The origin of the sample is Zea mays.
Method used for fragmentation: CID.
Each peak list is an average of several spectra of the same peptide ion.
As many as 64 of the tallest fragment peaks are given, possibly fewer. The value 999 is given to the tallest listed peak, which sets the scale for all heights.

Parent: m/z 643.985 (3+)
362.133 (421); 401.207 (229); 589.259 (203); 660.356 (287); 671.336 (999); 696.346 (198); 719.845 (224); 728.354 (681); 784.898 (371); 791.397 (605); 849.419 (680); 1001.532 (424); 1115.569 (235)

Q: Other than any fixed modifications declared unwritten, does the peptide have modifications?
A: The answer is no.

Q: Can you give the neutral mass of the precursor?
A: The expression (m/z − 1.00728) × 3 evaluates to 1928.933 Da.

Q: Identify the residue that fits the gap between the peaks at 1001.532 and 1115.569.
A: A gap of 114.037 fits asparagine (N), residue mass 114.043.

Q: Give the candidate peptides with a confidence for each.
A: TMEINPENPIMDELRK (firm)

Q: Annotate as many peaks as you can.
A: 362.133 = b3; 589.259 = b5; 660.356 = y5; 671.336 = y11++; 719.845 = y12-NH3++; 728.354 = y12++; 784.898 = y13++; 791.397 = y6; 849.419 = y14++; 1001.532 = y8; 1115.569 = y9